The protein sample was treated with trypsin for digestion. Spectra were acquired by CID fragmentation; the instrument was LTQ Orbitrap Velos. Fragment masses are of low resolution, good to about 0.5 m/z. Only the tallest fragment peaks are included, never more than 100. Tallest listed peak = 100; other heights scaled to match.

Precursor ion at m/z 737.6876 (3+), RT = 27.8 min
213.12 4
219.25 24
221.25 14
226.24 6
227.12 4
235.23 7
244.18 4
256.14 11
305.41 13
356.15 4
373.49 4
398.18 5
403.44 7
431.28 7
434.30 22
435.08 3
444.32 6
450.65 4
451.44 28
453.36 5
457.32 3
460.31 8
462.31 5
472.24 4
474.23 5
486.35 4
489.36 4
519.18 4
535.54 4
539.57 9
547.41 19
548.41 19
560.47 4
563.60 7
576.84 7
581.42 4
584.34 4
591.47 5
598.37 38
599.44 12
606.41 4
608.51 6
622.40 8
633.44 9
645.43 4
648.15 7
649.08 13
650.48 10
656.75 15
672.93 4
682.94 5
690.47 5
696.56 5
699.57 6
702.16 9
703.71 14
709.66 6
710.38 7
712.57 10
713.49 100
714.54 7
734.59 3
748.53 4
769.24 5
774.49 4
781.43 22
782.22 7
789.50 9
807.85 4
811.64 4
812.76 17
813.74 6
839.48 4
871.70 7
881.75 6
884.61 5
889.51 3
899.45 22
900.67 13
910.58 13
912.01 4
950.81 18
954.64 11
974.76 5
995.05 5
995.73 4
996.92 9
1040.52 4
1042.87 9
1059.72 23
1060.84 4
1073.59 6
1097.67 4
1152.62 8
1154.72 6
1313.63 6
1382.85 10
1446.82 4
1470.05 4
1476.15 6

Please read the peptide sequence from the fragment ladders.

In neutral form, the 3+ precursor at m/z 737.6876 has a mass of 2210.041 Da.

y series, C-terminal end first, starting from the mass of water plus a proton (19.018):
y1 451.44: +432.42 = K(+304.21)
y2 598.37: +146.93 = possibly F, or M(+15.99)
y3 713.49: +115.12 = D
y4 812.76: +99.27 = V
y5 899.45: +86.69 = S
y6 1059.72: +160.27 = C(+57.02)
From the last y ion to the whole peptide (MH+): 1151.33 = a gap of unknown composition

b ions in order from the N-terminus, measured from a proton (1.007):
b1 434.30: +433.29 = E with the terminal +304.21
b2 547.41: +113.11 = L/I
b4 781.43: +234.02 = a gap (could be A + Y, or F + S, or H + P, or M(+15.99) + S, in either order)
b5 910.58: +129.15 = E
b7 1152.62: +242.04 = a gap (could be E + L/I, or N + Q, in either order)

So far the sequence reads [iTRAQ8plex]-EL{234.02}E{242.04}C[Carbamidomethyl]SVD{146.93}K[iTRAQ8plex], with masses in place of the unread parts. Read L as L or I.

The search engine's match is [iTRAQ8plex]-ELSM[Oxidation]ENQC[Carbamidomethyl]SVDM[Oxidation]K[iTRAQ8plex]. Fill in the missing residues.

The gap of 234.02 is SM[Oxidation], calculated 234.067.
The gap of 242.04 is NQ, calculated 242.102.
The gap of 146.93 is M[Oxidation], calculated 147.035.
Calculated mass 2210.048 Da; observed 2210.041 Da.

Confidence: confident
Peak annotations: 451.44 y1, 598.37 y2, 713.49 y3, 812.76 y4, 899.45 y5, 1059.72 y6, 789.50 y10++, 889.51 y12++, 434.30 b1, 547.41 b2, 781.43 b4, 910.58 b5, 1152.62 b7, 656.75 b8++, 581.42 y2-NH3, 606.41 a3, 599.44 y2 M+1, 714.54 y3 M+1, 813.74 y4 M+1, 1060.84 y6 M+1